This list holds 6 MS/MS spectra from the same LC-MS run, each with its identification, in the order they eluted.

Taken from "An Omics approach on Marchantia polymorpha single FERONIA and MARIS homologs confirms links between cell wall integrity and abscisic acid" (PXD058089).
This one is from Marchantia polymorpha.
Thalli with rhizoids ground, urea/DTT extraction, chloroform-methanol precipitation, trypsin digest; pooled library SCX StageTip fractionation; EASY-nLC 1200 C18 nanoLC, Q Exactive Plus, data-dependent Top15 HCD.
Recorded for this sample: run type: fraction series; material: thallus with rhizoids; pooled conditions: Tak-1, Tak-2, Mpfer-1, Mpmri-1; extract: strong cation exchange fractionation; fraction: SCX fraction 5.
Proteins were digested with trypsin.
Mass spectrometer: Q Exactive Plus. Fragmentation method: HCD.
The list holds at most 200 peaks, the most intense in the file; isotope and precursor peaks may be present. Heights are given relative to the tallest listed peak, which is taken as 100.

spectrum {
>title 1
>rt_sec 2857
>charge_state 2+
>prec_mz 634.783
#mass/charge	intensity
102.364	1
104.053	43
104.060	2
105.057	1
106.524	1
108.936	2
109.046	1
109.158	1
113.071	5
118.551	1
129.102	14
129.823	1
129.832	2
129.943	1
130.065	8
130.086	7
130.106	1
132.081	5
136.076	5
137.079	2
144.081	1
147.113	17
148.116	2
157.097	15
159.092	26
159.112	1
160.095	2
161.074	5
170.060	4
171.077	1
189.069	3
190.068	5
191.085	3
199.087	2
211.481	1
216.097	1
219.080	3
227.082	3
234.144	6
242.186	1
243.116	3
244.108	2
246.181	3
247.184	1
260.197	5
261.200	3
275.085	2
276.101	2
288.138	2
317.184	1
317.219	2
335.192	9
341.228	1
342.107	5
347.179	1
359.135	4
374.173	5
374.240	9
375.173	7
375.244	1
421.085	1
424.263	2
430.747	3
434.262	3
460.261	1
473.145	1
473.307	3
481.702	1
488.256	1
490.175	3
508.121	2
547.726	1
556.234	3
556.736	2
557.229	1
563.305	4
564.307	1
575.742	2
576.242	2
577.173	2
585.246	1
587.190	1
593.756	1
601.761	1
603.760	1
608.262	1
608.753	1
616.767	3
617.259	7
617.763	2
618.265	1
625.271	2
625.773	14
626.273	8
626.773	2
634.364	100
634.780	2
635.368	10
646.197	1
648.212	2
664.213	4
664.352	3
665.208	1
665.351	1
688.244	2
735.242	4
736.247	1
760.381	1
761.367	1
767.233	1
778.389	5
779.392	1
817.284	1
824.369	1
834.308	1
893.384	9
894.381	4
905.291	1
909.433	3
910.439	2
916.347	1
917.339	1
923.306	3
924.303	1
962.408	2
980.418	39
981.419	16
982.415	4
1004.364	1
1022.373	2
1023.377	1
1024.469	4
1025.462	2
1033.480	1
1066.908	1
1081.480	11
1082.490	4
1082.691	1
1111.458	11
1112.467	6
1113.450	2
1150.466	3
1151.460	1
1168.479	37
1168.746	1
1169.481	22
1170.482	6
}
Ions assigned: imm M 104.05, imm W 159.09, y(1) 147.11, y(1)-H2O 129.10, prec-NH3^2 625.77, y(10) 1081.48, y(3) 335.19, prec-NH3^2 iso1 626.27, y(1)-NH3 130.09, y(2) 234.14, y(7) 778.39, y(9) 1024.47, y(10) iso1 1082.49, y(5) 563.31, b(3) 359.14, y(4) 434.26, y(8) 909.43, y(6) 664.35, b(4) 490.18, y(1) iso1 148.12, b(2) 244.11, imm W iso1 160.10, y(8) iso1 910.44, prec-NH3^2 iso2 626.77, b(6)-NH3 688.24, y(7) iso1 779.39, imm M iso1 105.06, y(5) iso1 564.31, b(7)-NH3 817.28, y(7)-NH3 761.37, b(8)-NH3 916.35, y(3)-H2O 317.18, y(6) iso1 665.35, b(7) 834.31, y(7)-H2O 760.38, b(5)-NH3 587.19
Sequence: WGDMNTEVTSK selected as M+1
Posterior probability: 90%
Could also be: none found
Intensity explained: 30%; Bonds covered: 10 of 10; Neutral mass: 1267.551 Da (M+1 peak)

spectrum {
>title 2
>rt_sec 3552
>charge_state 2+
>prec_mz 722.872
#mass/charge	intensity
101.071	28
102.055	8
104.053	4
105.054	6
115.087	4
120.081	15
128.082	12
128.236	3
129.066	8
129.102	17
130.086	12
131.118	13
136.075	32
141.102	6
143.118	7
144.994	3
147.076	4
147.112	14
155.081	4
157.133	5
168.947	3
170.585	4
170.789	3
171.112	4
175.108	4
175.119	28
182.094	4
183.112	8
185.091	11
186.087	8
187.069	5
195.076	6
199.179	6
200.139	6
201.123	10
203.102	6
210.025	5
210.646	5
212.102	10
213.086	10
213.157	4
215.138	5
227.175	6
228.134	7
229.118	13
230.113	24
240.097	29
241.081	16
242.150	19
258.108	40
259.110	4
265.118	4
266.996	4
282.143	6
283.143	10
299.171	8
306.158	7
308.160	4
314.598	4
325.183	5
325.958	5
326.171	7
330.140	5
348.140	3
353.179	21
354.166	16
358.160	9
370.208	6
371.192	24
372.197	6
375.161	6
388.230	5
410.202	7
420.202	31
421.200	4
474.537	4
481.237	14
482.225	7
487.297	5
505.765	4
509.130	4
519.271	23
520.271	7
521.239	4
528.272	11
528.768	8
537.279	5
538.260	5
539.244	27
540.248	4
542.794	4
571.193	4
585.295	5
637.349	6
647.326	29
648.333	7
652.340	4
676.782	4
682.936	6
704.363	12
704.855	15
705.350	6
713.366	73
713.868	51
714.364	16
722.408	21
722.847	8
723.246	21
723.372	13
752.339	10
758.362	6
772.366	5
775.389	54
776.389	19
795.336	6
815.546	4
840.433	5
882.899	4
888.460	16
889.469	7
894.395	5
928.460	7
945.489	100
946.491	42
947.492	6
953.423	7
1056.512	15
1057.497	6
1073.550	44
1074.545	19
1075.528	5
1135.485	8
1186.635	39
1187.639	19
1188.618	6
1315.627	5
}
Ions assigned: y(8) 945.49, prec-H2O^2 713.37, y(6) 775.39, prec-H2O^2 iso1 713.87, y(9) 1073.55, y(8) iso1 946.49, b(2) 258.11, y(10) 1186.64, y(3) 420.20, b(2)-H2O 240.10, y(5) 647.33, a(1) 101.07, y(1) 175.12, b(5)-NH3 539.24, b(3) 371.19, a(2) 230.11, y(4) 519.27, b(3)-H2O 353.18, y(9) iso1 1074.55, y(10) iso1 1187.64, internal-LQ 242.15, y(6) iso1 776.39, b(2)-NH3 241.08, prec-H2O^2 iso2 714.36, b(3)-NH3 354.17, y(7) 888.46, y(9)-NH3 1056.51, b(4)-H2O 481.24, imm E 102.06, internal-LQG 299.17, internal-QG 186.09, y(5) iso1 648.33, internal-GL-CO 143.12, y(4) iso1 520.27, y(7) iso1 889.47, internal-QV 228.13, y(2) 306.16, y(8)-NH3 928.46, b(4)-NH3 482.23, y(6)-NH3 758.36, y(8) iso2 947.49, b(3) iso1 372.20, internal-LQQ 370.21, internal-QV-CO 200.14, b(5)-H2O 538.26, y(9)^2 537.28, b(5)-NH3 iso1 540.25, internal-GL 171.11, b(2) iso1 259.11, imm M 104.05
Sequence: QELQGLQQVNMR selected as M+1
Posterior probability: 99%
Could also be: none found
Intensity explained: 62%; Bonds covered: 10 of 11; Neutral mass: 1443.729 Da (M+1 peak)

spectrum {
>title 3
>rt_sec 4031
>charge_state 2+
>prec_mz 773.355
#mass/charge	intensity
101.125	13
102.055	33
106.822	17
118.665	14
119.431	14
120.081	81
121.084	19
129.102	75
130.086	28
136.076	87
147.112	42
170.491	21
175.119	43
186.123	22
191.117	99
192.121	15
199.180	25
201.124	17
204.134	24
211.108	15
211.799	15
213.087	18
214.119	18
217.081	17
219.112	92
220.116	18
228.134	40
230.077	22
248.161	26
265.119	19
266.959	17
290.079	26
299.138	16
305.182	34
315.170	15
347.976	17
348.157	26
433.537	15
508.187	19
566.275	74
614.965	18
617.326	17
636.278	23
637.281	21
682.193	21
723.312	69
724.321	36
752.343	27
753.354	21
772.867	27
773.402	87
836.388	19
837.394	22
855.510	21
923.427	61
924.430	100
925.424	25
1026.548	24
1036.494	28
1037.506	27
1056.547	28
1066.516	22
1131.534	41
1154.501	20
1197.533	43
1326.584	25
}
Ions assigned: y(9) iso1 924.43, a(2) 191.12, b(2) 219.11, imm F 120.08, y(1)-H2O 129.10, y(7) 723.31, y(9) 923.43, y(1) 147.11, y(7) iso1 724.32, y(3) 305.18, imm E 102.06, y(1)-NH3 130.09, y(10) 1036.49, y(10) iso1 1037.51, b(3) 348.16, y(2) 204.13, y(6) 636.28, y(8) iso1 837.39, y(2)-H2O 186.12, y(6) iso1 637.28, y(8) 836.39, imm F iso1 121.08, b(4) 508.19, b(2) iso1 220.12, a(2) iso1 192.12
Sequence: AFEC(+57.02)LSLSSDETGK selected as M+2
Posterior probability: 99%
Could also be: none found
Intensity explained: 49%; Bonds covered: 10 of 13; Neutral mass: 1544.695 Da (M+2 peak)

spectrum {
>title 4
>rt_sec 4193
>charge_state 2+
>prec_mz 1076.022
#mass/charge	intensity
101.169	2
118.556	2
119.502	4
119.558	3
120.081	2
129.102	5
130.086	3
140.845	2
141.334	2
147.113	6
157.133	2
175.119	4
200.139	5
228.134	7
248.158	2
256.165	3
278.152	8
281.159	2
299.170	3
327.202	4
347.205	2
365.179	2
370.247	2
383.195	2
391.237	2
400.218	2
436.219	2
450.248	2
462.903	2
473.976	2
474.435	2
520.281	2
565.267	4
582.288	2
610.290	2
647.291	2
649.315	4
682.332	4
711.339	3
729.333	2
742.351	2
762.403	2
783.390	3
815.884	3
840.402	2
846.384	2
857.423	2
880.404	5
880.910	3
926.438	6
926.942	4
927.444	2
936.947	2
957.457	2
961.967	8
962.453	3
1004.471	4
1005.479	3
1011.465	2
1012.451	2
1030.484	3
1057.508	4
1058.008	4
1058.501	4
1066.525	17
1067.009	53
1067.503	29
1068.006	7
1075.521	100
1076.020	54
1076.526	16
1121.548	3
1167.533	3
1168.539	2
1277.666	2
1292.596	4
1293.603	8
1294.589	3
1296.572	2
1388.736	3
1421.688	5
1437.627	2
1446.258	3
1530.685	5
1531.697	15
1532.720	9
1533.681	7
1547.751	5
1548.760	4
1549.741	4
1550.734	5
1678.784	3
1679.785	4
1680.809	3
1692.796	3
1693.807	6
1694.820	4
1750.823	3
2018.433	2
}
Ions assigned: prec-NH3^2 1067.01, prec-NH3^2 iso1 1067.50, prec-H2O^2 1066.53, y(13)-H2O 1532.72, y(17)^2 961.97, y(11) 1293.60, y(2) 278.15, prec-NH3^2 iso2 1068.01, y(13)-NH3 1533.68, b(2) 228.13, y(1) 147.11, y(16)^2 926.44, y(1)-H2O 129.10, y(12) 1421.69, b(16)^2 880.40, y(13) 1550.73, a(2) 200.14, y(16)^2 iso1 926.94, y(14) 1679.79, y(5) 649.32, y(9) 1121.55, b(3) 299.17, b(16)^2 iso1 880.91, y(1)-NH3 130.09, b(15)^2 815.88, y(12)^2 711.34, y(15) 1750.82, y(3) 391.24, y(18)^2 1011.47, b(4)-NH3 383.20, b(4) 400.22, y(6) 762.40, y(14)^2 840.40, b(3)-H2O 281.16, y(4) 520.28, b(10)-NH3 1012.45, y(16)^2 iso2 927.44, b(17)^2 936.95, b(14)-H2O^2 742.35, b(8) 857.42, b(6)-H2O 582.29, b(7) 729.33, y(11)^2 647.29
Sequence: QVATAEEKGDTQ(+0.98)EIEEIMK selected as M+1
Posterior probability: 85%
Could also be: QVATAEEKGDTQEIEEIMK selected as M+2 (confidence 5%)
Intensity explained: 43%; Bonds covered: 15 of 18; Neutral mass: 2150.029 Da (M+1 peak)

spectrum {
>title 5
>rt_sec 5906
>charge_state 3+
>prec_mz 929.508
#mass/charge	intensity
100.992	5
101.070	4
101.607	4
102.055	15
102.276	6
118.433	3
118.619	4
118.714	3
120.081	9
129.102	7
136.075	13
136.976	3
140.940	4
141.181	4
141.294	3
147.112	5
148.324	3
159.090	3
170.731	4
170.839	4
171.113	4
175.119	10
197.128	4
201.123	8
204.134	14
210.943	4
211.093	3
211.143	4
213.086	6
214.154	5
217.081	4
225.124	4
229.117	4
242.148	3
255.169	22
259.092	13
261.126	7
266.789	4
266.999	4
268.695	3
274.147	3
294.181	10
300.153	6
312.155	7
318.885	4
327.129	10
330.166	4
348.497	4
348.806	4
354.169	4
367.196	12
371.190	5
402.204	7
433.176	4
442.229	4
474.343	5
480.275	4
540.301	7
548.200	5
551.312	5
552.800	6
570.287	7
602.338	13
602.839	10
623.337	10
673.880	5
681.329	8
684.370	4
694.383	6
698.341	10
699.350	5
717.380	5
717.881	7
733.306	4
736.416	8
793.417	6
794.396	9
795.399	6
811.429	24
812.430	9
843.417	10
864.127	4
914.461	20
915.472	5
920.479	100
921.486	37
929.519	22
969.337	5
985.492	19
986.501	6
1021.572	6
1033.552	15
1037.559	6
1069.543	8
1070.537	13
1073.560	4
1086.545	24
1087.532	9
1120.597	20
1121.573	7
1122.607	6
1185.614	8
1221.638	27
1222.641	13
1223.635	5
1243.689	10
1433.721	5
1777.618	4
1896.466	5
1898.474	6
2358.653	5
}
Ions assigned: y(8) 920.48, y(8) iso1 921.49, y(11) 1221.64, b(7) 811.43, y(10) 1120.60, y(9) 1033.55, imm E 102.06, y(11) iso1 1222.64, b(6) 698.34, y(1) 175.12, b(7) iso1 812.43, b(7)-NH3 794.40, imm F 120.08, b(6)-NH3 681.33, internal-TVE-H2O 312.16, b(5) 570.29, internal-PLTVE 540.30, y(6) 694.38, b(7)-NH3 iso1 795.40, b(9) 1021.57, b(7)-H2O 793.42, b(10) 1122.61, a(2) 214.15, b(3) 371.19, y(11) iso2 1223.64, b(6) iso1 699.35, internal-TVE 330.17, b(4) 442.23, b(2)-NH3 225.12, a(1) 101.07, b(3)-NH3 354.17, b(2) 242.15
Sequence: QIEAQQLPLTVETLTSLPEFSAITR selected as M+1
Posterior probability: 99%
Could also be: none found
Intensity explained: 42%; Bonds covered: 14 of 24; Neutral mass: 2785.502 Da (M+1 peak)

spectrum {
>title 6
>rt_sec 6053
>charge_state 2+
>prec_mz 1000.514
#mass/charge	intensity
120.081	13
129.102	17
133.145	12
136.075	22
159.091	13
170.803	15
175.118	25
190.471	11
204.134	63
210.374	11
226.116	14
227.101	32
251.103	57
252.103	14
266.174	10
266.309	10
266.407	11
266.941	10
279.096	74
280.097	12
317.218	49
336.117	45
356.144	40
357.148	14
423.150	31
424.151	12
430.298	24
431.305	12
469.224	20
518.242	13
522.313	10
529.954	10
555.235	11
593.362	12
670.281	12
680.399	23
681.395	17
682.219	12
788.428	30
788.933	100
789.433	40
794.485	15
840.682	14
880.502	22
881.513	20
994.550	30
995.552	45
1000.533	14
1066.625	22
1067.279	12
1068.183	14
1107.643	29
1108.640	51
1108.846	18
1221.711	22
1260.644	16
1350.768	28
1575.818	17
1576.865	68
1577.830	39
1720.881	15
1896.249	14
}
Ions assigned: y(14)^2 iso1 788.93, b(2) 279.10, y(2) 204.13, a(2) 251.10, y(10) iso1 1108.64, y(3) 317.22, y(9) iso1 995.55, b(3) 336.12, internal-PEE 356.14, y(14)^2 iso2 789.43, b(4) 423.15, y(14)^2 788.43, y(9) 994.55, y(10) 1107.64, y(4) 430.30, y(6) 680.40, y(8) 880.50, imm Y 136.08, internal-PEEL 469.22, y(8) iso1 881.51, y(1)-H2O 129.10, internal-PEE iso1 357.15, y(5) 593.36, b(4) iso1 424.15, b(2) iso1 280.10, y(4) iso1 431.31
Sequence: DYGSPEELLNSLSYLLGK selected as M+2
Posterior probability: 98%
Could also be: none found
Intensity explained: 59%; Bonds covered: 11 of 17; Neutral mass: 1999.013 Da (M+2 peak)